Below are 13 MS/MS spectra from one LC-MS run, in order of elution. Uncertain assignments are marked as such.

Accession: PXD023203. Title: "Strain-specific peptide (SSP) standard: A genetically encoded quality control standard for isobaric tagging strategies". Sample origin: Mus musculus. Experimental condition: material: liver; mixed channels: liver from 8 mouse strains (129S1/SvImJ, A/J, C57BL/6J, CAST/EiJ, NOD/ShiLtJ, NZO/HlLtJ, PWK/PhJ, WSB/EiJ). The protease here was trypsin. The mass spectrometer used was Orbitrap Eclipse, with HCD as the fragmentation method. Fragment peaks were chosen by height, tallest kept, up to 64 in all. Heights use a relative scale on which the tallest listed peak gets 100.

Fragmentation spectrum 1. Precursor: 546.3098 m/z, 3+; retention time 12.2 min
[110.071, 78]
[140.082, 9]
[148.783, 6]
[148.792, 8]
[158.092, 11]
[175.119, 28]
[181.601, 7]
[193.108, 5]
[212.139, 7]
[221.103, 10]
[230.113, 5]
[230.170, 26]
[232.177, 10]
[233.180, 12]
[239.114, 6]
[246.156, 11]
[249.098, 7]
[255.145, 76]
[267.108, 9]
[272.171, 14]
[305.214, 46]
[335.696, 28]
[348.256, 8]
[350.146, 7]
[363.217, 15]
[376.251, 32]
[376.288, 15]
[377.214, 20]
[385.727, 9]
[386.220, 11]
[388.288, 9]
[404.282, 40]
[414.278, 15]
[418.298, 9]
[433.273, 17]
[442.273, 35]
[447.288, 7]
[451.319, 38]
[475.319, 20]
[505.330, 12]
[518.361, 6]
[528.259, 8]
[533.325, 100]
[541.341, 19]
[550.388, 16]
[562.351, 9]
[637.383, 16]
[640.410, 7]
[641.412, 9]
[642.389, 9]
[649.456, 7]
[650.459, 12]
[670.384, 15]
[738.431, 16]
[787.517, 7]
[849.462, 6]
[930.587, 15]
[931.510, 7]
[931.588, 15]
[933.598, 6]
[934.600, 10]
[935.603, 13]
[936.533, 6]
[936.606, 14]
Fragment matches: 451.319 = y1 | 637.383 = y3 | 738.431 = y4 | 404.282 = b1 | 533.325 = b2 | 670.384 = b3 | 335.696 = b3^2 | 386.220 = b4^2 | 562.351 = y2-H2O | 849.462 = y5-NH3 | 377.214 = b4-H2O^2 | 376.288 = a1 | 505.330 = a2 | 642.389 = a3 | 110.071 = imm(H) | 305.214 = cleaved tag
Possible peptides:
  (+304.21)-VEHTQTGT(+27.99)K(+304.21) (confidence 0.90)

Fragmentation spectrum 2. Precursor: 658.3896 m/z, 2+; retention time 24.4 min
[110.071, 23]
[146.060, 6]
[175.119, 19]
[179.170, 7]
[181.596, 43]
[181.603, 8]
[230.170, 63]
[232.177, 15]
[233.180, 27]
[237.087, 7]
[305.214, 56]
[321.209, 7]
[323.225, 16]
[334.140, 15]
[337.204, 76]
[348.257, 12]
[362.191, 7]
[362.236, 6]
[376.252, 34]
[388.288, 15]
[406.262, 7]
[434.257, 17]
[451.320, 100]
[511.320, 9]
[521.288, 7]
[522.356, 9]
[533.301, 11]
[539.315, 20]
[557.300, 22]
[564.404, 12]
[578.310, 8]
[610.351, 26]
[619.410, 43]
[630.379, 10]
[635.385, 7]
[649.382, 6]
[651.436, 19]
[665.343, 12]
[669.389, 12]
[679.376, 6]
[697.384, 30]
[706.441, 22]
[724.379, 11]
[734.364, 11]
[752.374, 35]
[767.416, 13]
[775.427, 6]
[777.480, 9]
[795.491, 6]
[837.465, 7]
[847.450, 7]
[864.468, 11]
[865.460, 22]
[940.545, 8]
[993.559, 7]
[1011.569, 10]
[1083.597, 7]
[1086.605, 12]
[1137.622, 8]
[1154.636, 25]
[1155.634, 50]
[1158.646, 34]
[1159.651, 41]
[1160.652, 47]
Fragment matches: 451.320 = y1 | 564.404 = y2 | 651.436 = y3 | 795.491 = y5 | 434.257 = b1 | 521.288 = b2 | 578.310 = b3 | 665.343 = b4 | 752.374 = b5 | 865.460 = b6 | 777.480 = y5-H2O | 734.364 = b5-H2O | 847.450 = b6-H2O | 406.262 = a1 | 724.379 = a5 | 837.465 = a6 | 649.382 = prec-H2O^2 | 305.214 = cleaved tag
Possible peptides:
  (+304.21)-T(+27.99)SGSSIK(+304.21) (confidence 0.60)
  (+304.21)-TS(+27.99)GSSIK(+304.21) (confidence 0.30)
Same sequence; the site is what is uncertain.

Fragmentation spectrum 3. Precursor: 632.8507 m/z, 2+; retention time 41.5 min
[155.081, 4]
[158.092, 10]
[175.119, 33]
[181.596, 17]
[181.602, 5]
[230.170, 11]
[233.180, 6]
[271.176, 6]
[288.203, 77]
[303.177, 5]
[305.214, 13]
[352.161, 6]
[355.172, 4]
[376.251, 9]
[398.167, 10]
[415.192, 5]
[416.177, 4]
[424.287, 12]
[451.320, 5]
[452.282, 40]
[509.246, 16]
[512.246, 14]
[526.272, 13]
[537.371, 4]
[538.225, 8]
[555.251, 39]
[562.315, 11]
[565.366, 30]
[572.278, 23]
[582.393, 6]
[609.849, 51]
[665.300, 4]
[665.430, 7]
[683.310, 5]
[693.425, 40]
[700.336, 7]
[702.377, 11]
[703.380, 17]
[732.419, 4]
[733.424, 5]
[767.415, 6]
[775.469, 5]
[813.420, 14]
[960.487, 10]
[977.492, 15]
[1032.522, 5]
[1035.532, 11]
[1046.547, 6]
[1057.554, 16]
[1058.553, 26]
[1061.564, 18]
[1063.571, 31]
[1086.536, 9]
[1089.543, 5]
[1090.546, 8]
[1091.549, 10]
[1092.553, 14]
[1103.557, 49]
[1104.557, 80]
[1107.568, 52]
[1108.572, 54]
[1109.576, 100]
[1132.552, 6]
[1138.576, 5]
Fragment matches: 175.119 = y1 | 303.177 = y2 | 572.278 = y5 | 700.336 = y6 | 813.420 = y7 | 452.282 = b1 | 565.366 = b2 | 693.425 = b3 | 158.092 = y1-NH3 | 555.251 = y5-NH3 | 683.310 = y6-NH3 | 424.287 = a1 | 537.371 = a2 | 665.430 = a3 | 398.167 = int. QPGS(+27.99) | 305.214 = cleaved tag
Possible peptides:
  (+304.21)-FLQPGS(+27.99)QR (confidence 0.85)
  another sequence or form (confidence 0.15)

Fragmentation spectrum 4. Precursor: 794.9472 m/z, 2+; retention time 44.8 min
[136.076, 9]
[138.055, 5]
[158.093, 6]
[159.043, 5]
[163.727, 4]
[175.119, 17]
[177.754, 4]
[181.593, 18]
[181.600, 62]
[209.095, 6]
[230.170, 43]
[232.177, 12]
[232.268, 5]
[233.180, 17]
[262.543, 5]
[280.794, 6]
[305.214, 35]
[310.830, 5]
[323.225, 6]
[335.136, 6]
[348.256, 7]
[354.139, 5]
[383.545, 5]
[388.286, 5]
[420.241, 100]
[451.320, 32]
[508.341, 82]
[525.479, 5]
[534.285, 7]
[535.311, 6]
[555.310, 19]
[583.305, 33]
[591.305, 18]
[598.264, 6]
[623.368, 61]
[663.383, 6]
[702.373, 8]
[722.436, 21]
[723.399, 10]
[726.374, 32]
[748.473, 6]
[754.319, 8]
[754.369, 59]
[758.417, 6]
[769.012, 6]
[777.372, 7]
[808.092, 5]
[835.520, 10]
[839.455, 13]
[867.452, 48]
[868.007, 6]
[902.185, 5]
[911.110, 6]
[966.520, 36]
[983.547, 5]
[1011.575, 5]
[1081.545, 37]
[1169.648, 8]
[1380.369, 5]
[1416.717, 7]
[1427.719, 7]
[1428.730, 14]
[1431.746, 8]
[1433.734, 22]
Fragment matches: 451.320 = y1 | 508.341 = y2 | 623.368 = y3 | 722.436 = y4 | 835.520 = y5 | 1169.648 = y9 | 420.241 = b1 | 534.285 = b3 | 591.305 = b4 | 754.369 = b5 | 867.452 = b6 | 966.520 = b7 | 1081.545 = b8 | 726.374 = a5 | 839.455 = a6 | 335.136 = int. GGGY | 136.076 = imm(Y) | 305.214 = cleaved tag
Possible peptides:
  (+304.21)-DGGGYIVN(+0.98)GK(+304.21) (confidence 0.99)

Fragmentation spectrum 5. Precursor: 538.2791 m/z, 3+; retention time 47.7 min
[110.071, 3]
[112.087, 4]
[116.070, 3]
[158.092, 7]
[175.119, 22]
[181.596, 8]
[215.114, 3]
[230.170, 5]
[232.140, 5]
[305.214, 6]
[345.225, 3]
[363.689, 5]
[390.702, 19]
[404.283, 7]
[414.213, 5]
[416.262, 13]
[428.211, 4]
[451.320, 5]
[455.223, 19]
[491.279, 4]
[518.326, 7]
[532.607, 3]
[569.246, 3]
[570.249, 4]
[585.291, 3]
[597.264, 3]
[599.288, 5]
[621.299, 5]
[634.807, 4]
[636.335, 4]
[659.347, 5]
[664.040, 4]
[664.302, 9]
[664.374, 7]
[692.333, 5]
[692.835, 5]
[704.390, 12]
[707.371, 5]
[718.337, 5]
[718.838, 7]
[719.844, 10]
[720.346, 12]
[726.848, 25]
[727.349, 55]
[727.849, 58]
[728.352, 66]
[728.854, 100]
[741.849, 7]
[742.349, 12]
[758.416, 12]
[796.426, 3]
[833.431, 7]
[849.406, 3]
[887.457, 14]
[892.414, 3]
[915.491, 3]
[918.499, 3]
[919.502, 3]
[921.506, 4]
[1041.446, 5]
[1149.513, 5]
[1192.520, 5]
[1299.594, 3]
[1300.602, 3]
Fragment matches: 175.119 = y1 | 232.140 = y2 | 345.225 = y3 | 416.262 = y4 | 390.702 = y8^2 | 455.223 = y9^2 | 404.283 = b1 | 518.326 = b2 | 704.390 = b4 | 833.431 = b5 | 158.092 = y1-NH3 | 215.114 = y2-NH3 | 664.302 = y7-NH3 | 892.414 = y9-NH3 | 1192.520 = y12-NH3 | 532.607 = prec-NH3^3 | 112.087 = imm(R-NH3) | 305.214 = cleaved tag
Possible peptides:
  (+304.21)-VNADEVGGEALGR + a sodium ion in place of a proton (+21.982 Da) (site open) (confidence 0.90)

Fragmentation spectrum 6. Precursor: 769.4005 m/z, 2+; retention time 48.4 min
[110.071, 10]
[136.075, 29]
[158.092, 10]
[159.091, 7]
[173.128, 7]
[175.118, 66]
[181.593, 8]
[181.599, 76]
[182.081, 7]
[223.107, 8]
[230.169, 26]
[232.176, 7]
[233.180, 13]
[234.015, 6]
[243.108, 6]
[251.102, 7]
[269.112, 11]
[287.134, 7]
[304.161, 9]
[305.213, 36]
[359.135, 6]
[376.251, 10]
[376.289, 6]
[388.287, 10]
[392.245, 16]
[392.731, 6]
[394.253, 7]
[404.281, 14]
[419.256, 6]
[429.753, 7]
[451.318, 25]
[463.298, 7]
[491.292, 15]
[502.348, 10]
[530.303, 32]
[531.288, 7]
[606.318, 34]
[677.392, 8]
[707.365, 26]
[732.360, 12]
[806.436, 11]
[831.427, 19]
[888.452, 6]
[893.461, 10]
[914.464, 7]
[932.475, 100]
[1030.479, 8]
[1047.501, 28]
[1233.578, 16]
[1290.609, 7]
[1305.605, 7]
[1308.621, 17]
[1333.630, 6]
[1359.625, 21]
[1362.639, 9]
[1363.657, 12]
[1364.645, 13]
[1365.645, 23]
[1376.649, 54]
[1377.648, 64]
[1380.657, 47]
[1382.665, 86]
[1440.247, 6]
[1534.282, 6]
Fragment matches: 175.118 = y1 | 304.161 = y2 | 531.288 = y4 | 732.360 = y6 | 831.427 = y7 | 932.475 = y8 | 1047.501 = y9 | 491.292 = b1 | 606.318 = b2 | 707.365 = b3 | 806.436 = b4 | 893.461 = b5 | 158.092 = y1-NH3 | 287.134 = y2-NH3 | 914.464 = y8-H2O | 1030.479 = y9-NH3 | 463.298 = a1 | 159.091 = imm(W) | 305.213 = cleaved tag
Possible peptides:
  (+304.21)-WDTVSNQVQ(+0.98)R (confidence 0.98)

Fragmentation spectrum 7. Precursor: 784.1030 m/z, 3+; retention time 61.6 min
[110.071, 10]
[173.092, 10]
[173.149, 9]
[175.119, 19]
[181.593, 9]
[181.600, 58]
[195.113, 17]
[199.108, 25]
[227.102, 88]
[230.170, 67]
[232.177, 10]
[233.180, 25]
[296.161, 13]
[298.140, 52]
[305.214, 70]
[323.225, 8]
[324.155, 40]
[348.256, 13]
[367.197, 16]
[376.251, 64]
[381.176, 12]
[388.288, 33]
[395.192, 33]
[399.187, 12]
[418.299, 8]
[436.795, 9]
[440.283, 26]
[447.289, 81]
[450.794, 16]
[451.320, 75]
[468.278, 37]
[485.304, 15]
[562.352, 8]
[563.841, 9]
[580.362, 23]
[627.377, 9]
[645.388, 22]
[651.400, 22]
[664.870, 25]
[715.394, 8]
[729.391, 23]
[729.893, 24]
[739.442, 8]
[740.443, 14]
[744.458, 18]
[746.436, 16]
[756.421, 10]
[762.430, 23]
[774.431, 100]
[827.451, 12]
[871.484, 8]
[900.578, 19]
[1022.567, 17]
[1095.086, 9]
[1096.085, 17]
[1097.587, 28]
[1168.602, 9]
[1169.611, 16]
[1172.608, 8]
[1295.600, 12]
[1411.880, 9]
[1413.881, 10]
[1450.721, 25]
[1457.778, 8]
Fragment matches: 451.320 = y1 | 580.362 = y2 | 651.400 = y3 | 1022.567 = y6 | 1450.721 = y10 | 468.278 = b1 | 900.578 = b2 | 450.794 = b2^2 | 563.841 = b4^2 | 664.870 = b6^2 | 1457.778 = b7 | 729.391 = b7^2 | 562.352 = y2-H2O | 762.430 = y4-H2O | 440.283 = a1 | 746.436 = int. K(+304.21)PES | 305.214 = cleaved tag | 729.893 = b7^2+i
Possible peptides:
  (+304.21)-YK(+304.21)PESDELT(+27.99)AEK(+304.21) (confidence 0.90)

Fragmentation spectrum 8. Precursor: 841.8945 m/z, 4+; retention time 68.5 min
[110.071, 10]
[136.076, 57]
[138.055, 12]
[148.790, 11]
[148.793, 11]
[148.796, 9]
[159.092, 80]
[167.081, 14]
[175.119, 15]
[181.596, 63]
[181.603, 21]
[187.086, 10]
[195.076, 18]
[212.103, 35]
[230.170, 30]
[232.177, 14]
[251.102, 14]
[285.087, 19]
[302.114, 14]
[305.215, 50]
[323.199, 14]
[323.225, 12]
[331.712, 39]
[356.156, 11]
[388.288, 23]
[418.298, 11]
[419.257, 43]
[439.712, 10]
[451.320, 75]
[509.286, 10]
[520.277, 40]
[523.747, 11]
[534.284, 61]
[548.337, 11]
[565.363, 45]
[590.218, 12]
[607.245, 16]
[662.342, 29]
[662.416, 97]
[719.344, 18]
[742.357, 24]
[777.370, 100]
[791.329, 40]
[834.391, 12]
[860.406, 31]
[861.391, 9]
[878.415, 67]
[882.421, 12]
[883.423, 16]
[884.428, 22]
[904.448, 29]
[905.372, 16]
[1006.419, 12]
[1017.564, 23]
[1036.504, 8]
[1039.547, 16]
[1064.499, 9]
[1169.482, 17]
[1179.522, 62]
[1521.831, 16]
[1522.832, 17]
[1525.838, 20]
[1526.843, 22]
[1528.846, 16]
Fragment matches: 451.320 = y1 | 565.363 = y2 | 662.416 = y3 | 331.712 = y3^2 | 1017.564 = y7 | 509.286 = y7^2 | 742.357 = y12^2 | 904.448 = y15^2 | 419.257 = b1 | 534.284 = b2 | 662.342 = b3 | 777.370 = b4 | 878.415 = b5 | 1064.499 = b6 | 1179.522 = b7 | 548.337 = y2-NH3 | 323.199 = y3-NH3^2 | 860.406 = b5-H2O | 861.391 = b5-NH3 | 1036.504 = a6 | 212.103 = int. NP | 302.114 = int. WD | 356.156 = int. PGSN | 136.076 = imm(Y) | 159.092 = imm(W) | 305.215 = cleaved tag
Possible peptides:
  (+304.21)-NDQDTWDYTNPNLSGQGDPGSNPNK(+304.21) with a sodium ion in place of a proton (+21.982 Da) (unlocalised) (confidence 0.90)

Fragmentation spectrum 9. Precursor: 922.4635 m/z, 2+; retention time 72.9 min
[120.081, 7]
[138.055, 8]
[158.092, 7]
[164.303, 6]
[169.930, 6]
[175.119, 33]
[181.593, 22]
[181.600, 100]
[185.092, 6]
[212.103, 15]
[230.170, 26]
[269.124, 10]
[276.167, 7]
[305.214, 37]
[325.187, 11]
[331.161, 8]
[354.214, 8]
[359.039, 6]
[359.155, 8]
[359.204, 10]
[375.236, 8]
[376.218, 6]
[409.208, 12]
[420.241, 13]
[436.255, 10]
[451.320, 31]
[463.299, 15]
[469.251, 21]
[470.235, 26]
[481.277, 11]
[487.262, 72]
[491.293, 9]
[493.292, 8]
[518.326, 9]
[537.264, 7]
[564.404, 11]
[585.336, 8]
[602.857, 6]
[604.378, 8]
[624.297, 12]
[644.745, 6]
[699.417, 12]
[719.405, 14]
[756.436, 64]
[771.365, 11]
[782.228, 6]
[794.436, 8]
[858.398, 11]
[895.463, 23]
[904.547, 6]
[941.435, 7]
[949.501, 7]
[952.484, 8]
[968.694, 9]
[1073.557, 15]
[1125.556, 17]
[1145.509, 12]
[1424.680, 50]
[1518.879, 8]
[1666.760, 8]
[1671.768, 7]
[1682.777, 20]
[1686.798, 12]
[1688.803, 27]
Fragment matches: 175.119 = y1 | 276.167 = y2 | 375.236 = y3 | 699.417 = y6 | 756.436 = y7 | 1073.557 = y10 | 1424.680 = y13 | 420.241 = b1 | 624.297 = b3 | 771.365 = b4 | 858.398 = b5 | 1145.509 = b8 | 158.092 = y1-NH3 | 585.336 = y5-NH3 | 941.435 = b6-H2O | 493.292 = a2 | 269.124 = int. GPN | 325.187 = int. PNL | 120.081 = imm(F) | 305.214 = cleaved tag
Possible peptides:
  (+304.21)-DTCFSTEGPNLVTR (confidence 0.99)

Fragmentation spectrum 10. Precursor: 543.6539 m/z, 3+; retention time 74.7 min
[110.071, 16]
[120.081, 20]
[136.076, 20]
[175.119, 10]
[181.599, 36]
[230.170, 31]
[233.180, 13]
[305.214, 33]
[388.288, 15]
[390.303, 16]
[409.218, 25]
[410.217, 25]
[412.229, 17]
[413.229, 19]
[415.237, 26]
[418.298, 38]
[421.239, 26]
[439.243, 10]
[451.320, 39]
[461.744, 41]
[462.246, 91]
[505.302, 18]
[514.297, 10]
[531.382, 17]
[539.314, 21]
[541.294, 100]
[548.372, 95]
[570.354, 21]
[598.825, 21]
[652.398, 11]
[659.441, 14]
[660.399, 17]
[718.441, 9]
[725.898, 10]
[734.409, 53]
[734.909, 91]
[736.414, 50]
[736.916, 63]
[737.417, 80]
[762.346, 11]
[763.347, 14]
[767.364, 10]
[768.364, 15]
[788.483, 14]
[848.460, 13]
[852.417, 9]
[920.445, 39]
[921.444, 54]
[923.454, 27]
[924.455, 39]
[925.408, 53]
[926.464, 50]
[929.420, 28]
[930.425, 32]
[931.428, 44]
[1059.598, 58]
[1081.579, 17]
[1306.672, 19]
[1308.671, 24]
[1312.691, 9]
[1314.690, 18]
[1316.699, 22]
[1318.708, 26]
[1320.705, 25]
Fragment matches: 451.320 = y1 | 548.372 = y2 | 421.239 = y5^2 | 418.298 = b1 | 531.382 = b2 | 659.441 = b3 | 788.483 = b4 | 1081.579 = b7 | 390.303 = a1 | 305.214 = cleaved tag
Possible peptides:
  (+304.21)-ILQEGVDPK(+304.21) with a sodium ion in place of a proton (+21.982 Da); the site is not settled (confidence 0.90)

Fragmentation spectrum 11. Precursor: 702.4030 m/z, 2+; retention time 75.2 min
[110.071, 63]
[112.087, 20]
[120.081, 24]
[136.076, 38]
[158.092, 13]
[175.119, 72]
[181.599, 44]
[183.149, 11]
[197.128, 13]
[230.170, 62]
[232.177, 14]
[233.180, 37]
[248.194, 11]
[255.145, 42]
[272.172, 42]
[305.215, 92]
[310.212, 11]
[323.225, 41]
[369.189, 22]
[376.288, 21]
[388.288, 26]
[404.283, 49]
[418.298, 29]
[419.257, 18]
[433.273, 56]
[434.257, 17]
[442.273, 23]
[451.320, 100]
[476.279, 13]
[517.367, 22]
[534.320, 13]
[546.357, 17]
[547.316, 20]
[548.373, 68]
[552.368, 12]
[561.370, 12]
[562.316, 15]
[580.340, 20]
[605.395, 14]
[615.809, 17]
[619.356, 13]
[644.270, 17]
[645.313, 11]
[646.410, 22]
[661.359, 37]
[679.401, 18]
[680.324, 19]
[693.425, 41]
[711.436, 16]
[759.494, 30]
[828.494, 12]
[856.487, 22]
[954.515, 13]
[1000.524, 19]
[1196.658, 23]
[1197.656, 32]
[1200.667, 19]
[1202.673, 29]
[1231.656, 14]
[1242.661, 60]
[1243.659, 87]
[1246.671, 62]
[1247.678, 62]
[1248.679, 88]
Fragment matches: 175.119 = y1 | 272.172 = y2 | 645.313 = y5 | 1000.524 = y8 | 404.283 = b1 | 517.367 = b2 | 646.410 = b3 | 759.494 = b4 | 158.092 = y1-NH3 | 255.145 = y2-NH3 | 369.189 = y3-NH3 | 376.288 = a1 | 112.087 = imm(R-NH3) | 305.215 = cleaved tag
Possible peptides:
  (+304.21)-VIT(+27.99)IMQNPR (confidence 0.90)

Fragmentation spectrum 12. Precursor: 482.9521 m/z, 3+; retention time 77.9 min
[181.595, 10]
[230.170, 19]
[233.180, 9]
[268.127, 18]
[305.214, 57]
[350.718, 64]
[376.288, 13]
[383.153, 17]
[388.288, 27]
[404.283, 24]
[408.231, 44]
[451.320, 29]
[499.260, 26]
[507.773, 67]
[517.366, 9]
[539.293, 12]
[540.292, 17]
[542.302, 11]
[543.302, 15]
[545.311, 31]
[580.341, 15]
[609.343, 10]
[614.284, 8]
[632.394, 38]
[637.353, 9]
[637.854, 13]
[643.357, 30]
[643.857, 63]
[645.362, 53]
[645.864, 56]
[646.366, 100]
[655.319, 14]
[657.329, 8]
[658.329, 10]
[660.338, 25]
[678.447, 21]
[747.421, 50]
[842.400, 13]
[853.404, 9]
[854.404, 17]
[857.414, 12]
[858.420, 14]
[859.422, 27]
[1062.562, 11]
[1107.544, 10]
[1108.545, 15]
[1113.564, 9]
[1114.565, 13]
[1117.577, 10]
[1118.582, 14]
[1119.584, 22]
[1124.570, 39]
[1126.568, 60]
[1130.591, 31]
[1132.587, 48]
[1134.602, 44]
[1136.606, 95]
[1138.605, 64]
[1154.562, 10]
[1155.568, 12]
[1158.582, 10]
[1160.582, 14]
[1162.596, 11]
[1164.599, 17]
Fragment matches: 451.320 = y1 | 678.447 = y3 | 408.231 = y4^2 | 404.283 = b1 | 517.366 = b2 | 632.394 = b3 | 376.288 = a1 | 305.214 = cleaved tag
Possible peptides:
  (+304.21)-VLDDLNK(+304.21) and a sodium ion in place of a proton (+21.982 Da), position not fixed by the fragments (confidence 0.40)
  another sequence or form (confidence 0.60)

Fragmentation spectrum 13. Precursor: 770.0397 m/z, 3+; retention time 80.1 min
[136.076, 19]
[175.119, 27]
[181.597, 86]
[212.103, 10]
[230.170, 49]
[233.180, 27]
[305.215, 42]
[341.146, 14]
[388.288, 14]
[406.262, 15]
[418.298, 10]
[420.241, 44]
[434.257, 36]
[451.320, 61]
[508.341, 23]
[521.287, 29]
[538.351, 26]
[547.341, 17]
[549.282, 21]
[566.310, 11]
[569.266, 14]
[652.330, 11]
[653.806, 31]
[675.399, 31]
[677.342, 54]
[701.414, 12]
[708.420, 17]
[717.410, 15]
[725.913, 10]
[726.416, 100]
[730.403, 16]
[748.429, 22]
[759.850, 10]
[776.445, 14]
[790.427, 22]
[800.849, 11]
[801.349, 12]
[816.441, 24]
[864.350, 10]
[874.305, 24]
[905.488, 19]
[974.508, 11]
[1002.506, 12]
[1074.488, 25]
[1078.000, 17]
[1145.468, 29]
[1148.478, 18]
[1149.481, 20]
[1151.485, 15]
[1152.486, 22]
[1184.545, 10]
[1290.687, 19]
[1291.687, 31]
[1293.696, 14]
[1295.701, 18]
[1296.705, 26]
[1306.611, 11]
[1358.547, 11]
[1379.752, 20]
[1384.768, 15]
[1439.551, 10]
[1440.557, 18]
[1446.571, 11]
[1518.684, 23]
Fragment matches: 451.320 = y1 | 508.341 = y2 | 708.420 = y4 | 1306.611 = y9 | 653.806 = y9^2 | 1518.684 = y11 | 759.850 = y11^2 | 420.241 = b1 | 549.282 = b2 | 677.342 = b3 | 790.427 = b4 | 1002.506 = b6 | 521.287 = a2 | 974.508 = a6 | 305.215 = cleaved tag
Possible peptides:
  (+304.21)-DEQIPDGMC(+57.02)IDAEGK(+304.21) plus a sodium ion in place of a proton (+21.982 Da), site not determined (confidence 0.90)